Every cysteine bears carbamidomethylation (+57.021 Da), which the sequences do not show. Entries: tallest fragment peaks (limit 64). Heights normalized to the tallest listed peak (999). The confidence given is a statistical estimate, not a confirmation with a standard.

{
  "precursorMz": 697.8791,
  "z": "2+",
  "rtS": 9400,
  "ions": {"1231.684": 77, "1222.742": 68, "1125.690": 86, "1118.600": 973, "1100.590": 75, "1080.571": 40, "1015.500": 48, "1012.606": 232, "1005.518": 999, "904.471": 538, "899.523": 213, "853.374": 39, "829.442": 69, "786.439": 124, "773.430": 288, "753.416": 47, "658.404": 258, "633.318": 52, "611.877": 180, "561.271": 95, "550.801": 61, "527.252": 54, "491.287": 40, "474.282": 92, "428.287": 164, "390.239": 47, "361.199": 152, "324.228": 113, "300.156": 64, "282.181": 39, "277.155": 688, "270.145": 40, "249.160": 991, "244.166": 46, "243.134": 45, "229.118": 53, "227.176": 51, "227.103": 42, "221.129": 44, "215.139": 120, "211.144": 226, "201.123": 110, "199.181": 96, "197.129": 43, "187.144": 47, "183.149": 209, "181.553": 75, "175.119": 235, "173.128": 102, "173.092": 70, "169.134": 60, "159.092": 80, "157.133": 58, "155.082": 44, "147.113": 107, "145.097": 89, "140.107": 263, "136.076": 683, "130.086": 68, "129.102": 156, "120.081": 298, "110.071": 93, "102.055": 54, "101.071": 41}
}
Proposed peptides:
#1 YLLTMDK[Propionyl]LWR, probability 90%
Mods: propionylation on K7 | Formula: C66H103N15O16S | Error: +0.6 ppm | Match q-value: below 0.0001
Peaks accounted for: 136.08 [imm(Y)]; 159.09 [imm(W)]; 175.12 [y1]; 187.14 [int LT-28]; 197.13 [int LT-18]; 199.18 [int LL-28]; 215.14 [int LT]; 227.18 [int LL]; 249.16 [a2]; 277.16 [b2]; 300.16 [int DK[Propionyl]]; 361.20 [y2]; 390.24 [b3]; 474.28 [y3]; 491.29 [b4]; 550.80 [y8-18^2]; 658.40 [y4]; 773.43 [y5]; 904.47 [y6]; 1005.52 [y7]; 1100.59 [y8-18]; 1118.60 [y8]; 1231.68 [y9]

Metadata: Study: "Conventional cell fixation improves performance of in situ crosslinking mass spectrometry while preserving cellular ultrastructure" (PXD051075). The study's record names Escherichia coli and Homo sapiens. Sample conditions: strain: A549; material: cells; treatment: no fixation; dose: 1 mM labeling reagent; time: 30 min labeling; medium: Ham's F-12K with 10% FBS. Protease used: trypsin. Precursors were fragmented using HCD; instrument: Orbitrap Eclipse.